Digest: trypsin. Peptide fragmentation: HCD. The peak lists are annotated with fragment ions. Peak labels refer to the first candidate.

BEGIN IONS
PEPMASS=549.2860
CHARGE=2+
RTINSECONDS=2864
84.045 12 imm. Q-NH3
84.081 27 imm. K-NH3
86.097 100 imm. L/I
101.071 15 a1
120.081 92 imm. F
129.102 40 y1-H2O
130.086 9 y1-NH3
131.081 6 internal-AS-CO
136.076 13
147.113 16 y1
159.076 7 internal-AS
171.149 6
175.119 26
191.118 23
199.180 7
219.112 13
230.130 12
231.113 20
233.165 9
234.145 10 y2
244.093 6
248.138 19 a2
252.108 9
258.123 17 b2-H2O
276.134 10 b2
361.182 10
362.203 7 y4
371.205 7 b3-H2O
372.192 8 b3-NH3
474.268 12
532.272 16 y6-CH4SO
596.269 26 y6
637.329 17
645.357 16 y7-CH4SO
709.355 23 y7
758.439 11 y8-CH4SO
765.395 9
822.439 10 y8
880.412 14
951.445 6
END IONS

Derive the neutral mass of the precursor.
Evaluating 2 × (m/z − 1.00728) gives 1096.557 Da.

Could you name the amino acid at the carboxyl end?
That is lysine (K).

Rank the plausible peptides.
QFILSM[+15.9949]GASK, probability 0.99
Apparently also in the isolation window: FADQYIADR (2+), giving 175.119 = y1, 219.112 = b2, 361.182 = y3, 474.268 = y4, 637.329 = y5, 880.412 = y7